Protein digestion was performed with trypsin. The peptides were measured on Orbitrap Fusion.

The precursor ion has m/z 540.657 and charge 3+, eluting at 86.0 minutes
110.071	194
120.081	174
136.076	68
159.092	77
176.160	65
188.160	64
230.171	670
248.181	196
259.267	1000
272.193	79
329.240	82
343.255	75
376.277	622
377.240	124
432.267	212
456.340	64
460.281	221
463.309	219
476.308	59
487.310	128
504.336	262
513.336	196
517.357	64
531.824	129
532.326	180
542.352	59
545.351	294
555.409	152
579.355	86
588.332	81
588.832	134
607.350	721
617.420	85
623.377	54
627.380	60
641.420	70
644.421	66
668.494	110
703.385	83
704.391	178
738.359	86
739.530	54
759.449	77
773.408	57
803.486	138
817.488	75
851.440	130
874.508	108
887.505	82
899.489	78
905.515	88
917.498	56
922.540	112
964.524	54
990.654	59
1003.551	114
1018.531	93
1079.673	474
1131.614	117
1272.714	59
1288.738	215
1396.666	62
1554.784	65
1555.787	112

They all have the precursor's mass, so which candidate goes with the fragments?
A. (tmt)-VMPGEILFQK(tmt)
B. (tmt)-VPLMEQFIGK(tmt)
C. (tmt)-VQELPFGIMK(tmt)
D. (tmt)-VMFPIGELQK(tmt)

The answer is D.

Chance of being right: 99%
Fragment assignments: b3 = 607.350; whole tag = 230.171; y1 = 376.277; y2 = 504.336; b2 = 460.281; immonium F = 120.081; y5 = 803.486; y2-NH3 = 487.310; b7 = 1003.551; b6 = 874.508; a3 = 579.355; y3 = 617.420; b1 = 329.240; b5 = 817.488